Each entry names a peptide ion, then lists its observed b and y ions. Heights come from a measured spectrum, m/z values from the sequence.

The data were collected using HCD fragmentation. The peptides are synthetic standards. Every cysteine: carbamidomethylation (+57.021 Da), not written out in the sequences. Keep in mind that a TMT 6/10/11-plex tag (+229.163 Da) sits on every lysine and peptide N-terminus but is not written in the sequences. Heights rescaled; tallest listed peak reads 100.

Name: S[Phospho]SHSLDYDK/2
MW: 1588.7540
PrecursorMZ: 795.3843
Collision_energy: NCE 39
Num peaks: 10
376.276 100 y1
397.169 7 b1
491.303 17 y2
553.788 3 y7^2
654.366 53 y3
769.393 25 y4
882.477 18 y5
969.509 31 y6
1106.568 5 y7
1193.600 5 y8

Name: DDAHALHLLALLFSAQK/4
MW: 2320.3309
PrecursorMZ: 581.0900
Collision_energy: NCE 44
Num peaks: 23
252.671 3 y2^2
334.664 10 b4^2
345.197 1 b1
368.200 3 b8^3
370.182 19 b5^2
376.276 48 y1
405.894 3 b9^3
426.724 11 b6^2
429.573 4 b10^3
460.224 7 b2
495.254 100 b7^2
504.334 35 y2
531.261 4 b3
551.796 70 b8^2
575.371 18 y3
608.338 47 b9^2
643.856 61 b10^2
662.403 25 y4
668.320 8 b4
700.398 6 b11^2
739.357 15 b5
809.472 5 y5
852.441 33 b6

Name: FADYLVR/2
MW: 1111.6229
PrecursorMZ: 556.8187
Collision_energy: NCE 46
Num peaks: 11
175.119 51 y1
274.187 6 y2
377.239 13 b1
387.271 3 y3
448.276 10 b2
550.335 27 y4
563.303 100 b3
665.362 2 y5
726.366 18 b4
736.399 3 y6
839.450 2 b5

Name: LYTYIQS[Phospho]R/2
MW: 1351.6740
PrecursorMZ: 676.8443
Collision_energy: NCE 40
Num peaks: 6
175.119 35 y1
343.254 82 b1
506.318 48 b2
607.365 100 b3
770.429 94 b4
883.513 27 b5

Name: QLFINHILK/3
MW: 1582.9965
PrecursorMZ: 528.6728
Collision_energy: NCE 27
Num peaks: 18
120.081 1 F immonium
358.229 1 b1
370.255 15 y4^2
376.276 17 y1
427.276 6 y5^2
471.313 3 b2
489.360 100 y2
491.787 94 b6^2
548.329 44 b7^2
602.444 27 y3
604.871 7 b8^2
613.895 1 y8^2
618.381 8 b3
731.465 7 b4
739.503 3 y4
845.508 21 b5
853.546 1 y5
982.567 2 b6

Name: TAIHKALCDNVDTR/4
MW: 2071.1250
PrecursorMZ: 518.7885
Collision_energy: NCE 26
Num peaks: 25
175.119 4 y1
276.167 100 y2
337.223 58 b5^3
360.903 57 b6^3
391.194 11 y3
398.597 25 b7^3
440.185 8 y7^2
451.941 14 b8^3
490.283 33 b9^3
496.727 6 y8^2
505.332 57 b5^2
528.297 39 b10^3
532.245 3 y9^2
540.850 42 b6^2
561.320 9 b11^3
597.392 18 b7^2
599.662 79 b12^3
604.305 11 y5
677.407 2 b8^2
719.332 15 y6
734.921 4 b9^2
791.942 3 b10^2
879.362 26 y7
992.447 5 y8
1063.484 2 y9

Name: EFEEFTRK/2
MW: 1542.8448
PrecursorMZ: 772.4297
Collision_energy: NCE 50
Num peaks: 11
359.213 100 b1
376.276 50 y1
506.281 40 b2
532.377 5 y2
633.424 3 y3
635.324 58 b3
764.366 44 b4
780.493 5 y4
909.536 3 y5
911.435 9 b5
1168.584 4 b7

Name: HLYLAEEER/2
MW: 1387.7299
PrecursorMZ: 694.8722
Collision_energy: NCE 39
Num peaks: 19
175.119 78 y1
304.162 75 y2
367.229 100 b1
378.734 16 b4^2
414.252 7 b5^2
433.204 30 y3
478.774 3 b6^2
480.313 62 b2
543.295 3 b7^2
562.247 7 y4
633.284 14 y5
643.377 51 b3
746.368 17 y6
756.461 31 b4
827.498 20 b5
909.431 42 y7
956.540 15 b6
1022.515 47 y8
1085.583 11 b7

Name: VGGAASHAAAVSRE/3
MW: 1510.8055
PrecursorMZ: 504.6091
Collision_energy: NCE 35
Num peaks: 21
148.060 3 y1
304.162 3 y2
329.239 7 b1
386.260 1 b2
405.227 59 b7^2
420.720 23 y8^2
440.746 39 b8^2
443.282 5 b3
464.236 4 y9^2
476.264 24 b9^2
490.262 14 y4
511.783 14 b10^2
514.319 24 b4
561.299 36 y5
585.356 43 b5
592.294 3 y13^2
632.336 90 y6
672.388 100 b6
703.373 91 y7
840.432 8 y8
927.464 2 y9

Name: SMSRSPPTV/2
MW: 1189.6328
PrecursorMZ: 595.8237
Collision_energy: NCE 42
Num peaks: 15
118.086 3 y1
219.134 9 y2
316.187 38 y3
317.202 18 b1
346.192 49 b4^2
389.708 14 b5^2
413.239 100 y4
438.234 6 b6^2
486.760 9 b7^2
500.271 4 y5
535.275 19 b3
537.284 12 b8^2
691.376 12 b4
778.408 2 b5
874.445 7 y8